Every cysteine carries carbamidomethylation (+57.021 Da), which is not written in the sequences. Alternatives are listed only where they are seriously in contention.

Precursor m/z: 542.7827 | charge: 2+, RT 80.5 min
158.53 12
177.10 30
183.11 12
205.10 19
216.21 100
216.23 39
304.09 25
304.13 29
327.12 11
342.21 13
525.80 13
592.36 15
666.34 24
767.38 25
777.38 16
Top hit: GFLTASFWR [0.90]
Modifications: none | Monoisotopic mass: 1083.5502 Da | Precursor mass error: +0.6 ppm | Explained intensity: 26% | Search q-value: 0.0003 | From protein: mRNA export factor GLE1 (GLE1, Q3ZBK7) | Protein positions: 689-697 | Taxon: Bos taurus
Interpreted peaks: {"y5": 666.34, "y6": 767.38, "b2": 205.10, "a2": 177.10}

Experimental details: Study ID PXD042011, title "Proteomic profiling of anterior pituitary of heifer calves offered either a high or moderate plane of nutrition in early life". The sample was sourced from Bos taurus. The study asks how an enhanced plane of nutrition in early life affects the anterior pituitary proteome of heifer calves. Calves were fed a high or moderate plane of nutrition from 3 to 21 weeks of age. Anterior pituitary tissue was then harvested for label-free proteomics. Conditions of this sample: material: anterior pituitary; time: 21 weeks of age. Digestion protease: trypsin. The instrument in this experiment was Q Exactive HF; ions were fragmented by HCD.